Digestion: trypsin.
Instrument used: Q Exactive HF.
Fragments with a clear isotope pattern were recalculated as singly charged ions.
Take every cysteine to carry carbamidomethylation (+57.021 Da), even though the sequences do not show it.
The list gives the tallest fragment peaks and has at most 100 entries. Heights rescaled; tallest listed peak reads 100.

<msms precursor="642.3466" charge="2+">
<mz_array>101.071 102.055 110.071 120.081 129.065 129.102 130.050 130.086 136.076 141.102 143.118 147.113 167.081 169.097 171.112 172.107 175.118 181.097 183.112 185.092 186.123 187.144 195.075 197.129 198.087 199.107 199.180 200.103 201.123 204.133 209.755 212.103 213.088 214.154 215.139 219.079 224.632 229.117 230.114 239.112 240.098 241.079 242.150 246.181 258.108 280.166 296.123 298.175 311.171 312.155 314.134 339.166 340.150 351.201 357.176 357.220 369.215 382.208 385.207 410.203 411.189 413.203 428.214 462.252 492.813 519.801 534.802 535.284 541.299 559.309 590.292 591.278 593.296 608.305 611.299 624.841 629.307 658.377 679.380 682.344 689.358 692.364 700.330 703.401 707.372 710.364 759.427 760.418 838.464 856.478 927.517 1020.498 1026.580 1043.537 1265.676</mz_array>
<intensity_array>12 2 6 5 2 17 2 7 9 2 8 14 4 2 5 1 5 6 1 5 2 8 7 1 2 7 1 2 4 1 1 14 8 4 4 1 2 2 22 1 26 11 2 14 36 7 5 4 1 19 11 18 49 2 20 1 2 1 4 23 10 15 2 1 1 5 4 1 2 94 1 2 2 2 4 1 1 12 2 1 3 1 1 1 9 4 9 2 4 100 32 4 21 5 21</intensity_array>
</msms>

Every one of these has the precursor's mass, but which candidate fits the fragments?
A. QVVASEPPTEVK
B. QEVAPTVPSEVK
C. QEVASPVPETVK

Answer: B
Number of matched b and y ions: 2 for A, 12 for B and 8 for C.

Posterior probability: 99%
Matched peaks: 856.478 (y_8); 559.309 (y_5); 340.150 (b_3-NH3); 258.108 (b_2); 927.517 (y_9); 240.098 (b_2-H2O); 410.203 (b_4-H2O); 230.114 (a_2); 1026.580 (y_10); 357.176 (b_3); 339.166 (b_3-H2O); 129.102 (y_1-H2O); 413.203 (int VPSE); 147.113 (y_1); 246.181 (y_2); 101.071 (a_1); 658.377 (y_6); 241.079 (b_2-NH3); 314.134 (int PSE); 411.189 (b_4-NH3); 707.372 (b_7-H2O); 759.427 (y_7); 143.118 (int VA-CO); 280.166 (int PTV-H2O); 130.086 (y_1-NH3); 199.107 (int PT); 181.097 (int PT-H2O); 296.123 (int PSE-H2O); 185.092 (int PS); 171.112 (int VA); 1020.498 (b_10-H2O); 167.081 (int PS-H2O); 385.207 (int TVPS); 611.299 (int PTVPSE); 838.464 (y_8-H2O); 201.123 (int TV); 298.175 (int PTV); 428.214 (b_4); 141.102 (int AP-CO); 541.299 (y_5-H2O); 229.117 (int EV); 369.215 (int VAPT); 608.305 (b_6-H2O); 102.055 (E immonium); 169.097 (int AP); 197.129 (int VP); 183.112 (int TV-H2O); 462.252 (y_4)